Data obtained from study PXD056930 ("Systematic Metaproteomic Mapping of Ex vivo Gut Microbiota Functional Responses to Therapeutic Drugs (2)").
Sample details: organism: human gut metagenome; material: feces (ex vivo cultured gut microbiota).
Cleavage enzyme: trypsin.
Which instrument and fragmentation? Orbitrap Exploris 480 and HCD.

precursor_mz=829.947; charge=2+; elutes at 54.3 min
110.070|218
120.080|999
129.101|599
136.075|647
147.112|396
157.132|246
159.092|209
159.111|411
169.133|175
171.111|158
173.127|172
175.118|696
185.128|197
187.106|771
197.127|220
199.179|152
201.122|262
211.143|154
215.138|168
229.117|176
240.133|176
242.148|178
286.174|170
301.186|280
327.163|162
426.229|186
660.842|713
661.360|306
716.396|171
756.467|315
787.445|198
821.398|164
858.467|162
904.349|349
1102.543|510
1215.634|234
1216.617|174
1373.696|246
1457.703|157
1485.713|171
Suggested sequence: SVVSAIDEAALNWGVK
Est. probability: 0.90
Formula: C74H119N19O24 | Monoisotopic mass: 1657.8675 Da | Intensity explained: 33% | Precursor neutral mass: 1657.879 Da
Fragment ions: y1 147.112 | y7 787.445 | y10 1102.543 | y11 1215.634 | y13 1373.696 | b2 187.106 | b3 286.174 | y1-H2O 129.101 | b5-H2O 426.229 | a2 159.111 | imm(W) 159.092